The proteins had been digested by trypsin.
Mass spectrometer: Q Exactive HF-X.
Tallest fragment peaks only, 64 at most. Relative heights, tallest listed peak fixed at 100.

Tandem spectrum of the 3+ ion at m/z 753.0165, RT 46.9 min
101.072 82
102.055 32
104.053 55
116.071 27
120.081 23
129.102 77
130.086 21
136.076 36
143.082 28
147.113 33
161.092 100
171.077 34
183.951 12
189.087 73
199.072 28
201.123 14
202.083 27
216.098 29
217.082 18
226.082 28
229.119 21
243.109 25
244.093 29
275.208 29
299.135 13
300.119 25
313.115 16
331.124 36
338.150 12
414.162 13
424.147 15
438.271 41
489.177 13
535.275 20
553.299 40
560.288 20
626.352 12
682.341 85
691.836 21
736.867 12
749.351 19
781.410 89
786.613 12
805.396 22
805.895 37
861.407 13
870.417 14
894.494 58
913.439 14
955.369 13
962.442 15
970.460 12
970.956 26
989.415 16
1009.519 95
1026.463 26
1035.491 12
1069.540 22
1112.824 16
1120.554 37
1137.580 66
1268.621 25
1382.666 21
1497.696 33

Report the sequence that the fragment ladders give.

Precursor m/z 753.0165 at 3+ works out to 2256.028 Da neutral mass.

y ions, from the C-terminus, starting at water plus a proton (19.018):
y1 147.113: +128.095 = K
y2 275.208: +128.095 = K
y3 438.271: +163.063 = Y
y4 553.299: +115.028 = D
y5 682.341: +129.042 = E
y6 781.410: +99.069 = V
y7 894.494: +113.084 = L/I
y8 1009.519: +115.025 = D
y9 1137.580: +128.061 = Q
y10 1268.621: +131.041 = M
y11 1382.666: +114.045 = N
y12 1497.696: +115.030 = a mass that would fit D
Delta (MH+ - last y): 759.34 = unidentified residues

The b series goes from the N-terminus, and its starting value is a proton (1.007):
b2 189.087: +188.080 = perhaps G + M, or S + T (order unknown)
b? 989.415: +800.328 = unidentified residues

Joining the ladders at b 189.087 and y 1497.696: 571.26 = unidentified residues

What the steps support is [gap 188.080][gap 571.26][gap 115.030]NMQDLVEDYKK; they leave the rest open. L is written for L/I.

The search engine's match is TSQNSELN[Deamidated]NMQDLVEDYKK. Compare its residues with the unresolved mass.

188.080: TS, 188.080 by calculation
571.26: QNSEL, 571.260 by calculation
115.030: N[Deamidated], 115.027 by calculation
The peptide's calculated mass is 2256.022 Da.

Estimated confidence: 0.95
Peaks accounted for:
mz,ion
101.07,imm Q
102.06,imm E
104.05,imm M
129.10,y1-H2O
130.09,y1-NH3
136.08,imm Y
147.11,y1
161.09,a2
171.08,b2-H2O
189.09,b2
199.07,SE-H2O internal
201.12,LN[Deamidated]-CO internal
202.08,NS internal
216.10,SQ internal
217.08,SE internal
229.12,LN[Deamidated] internal
243.11,QN internal
244.09,QD internal
275.21,y2
299.14,b3-H2O
300.12,b3-NH3
313.12,NSE-H2O internal
331.12,NSE internal
414.16,b4-NH3
438.27,y3
489.18,N[Deamidated]NMQ internal
553.30,y4
560.29,y9-H2O++
682.34,y5
691.84,y11++
749.35,y12++
781.41,y6
805.90,y13++
861.41,y14-H2O++
870.42,y14++
894.49,y7
962.44,y16-NH3++
970.96,y16++
989.42,b9
1009.52,y8
1026.46,y17-NH3++
1120.55,y9-NH3
1137.58,y9
1268.62,y10
1382.67,y11
1497.70,y12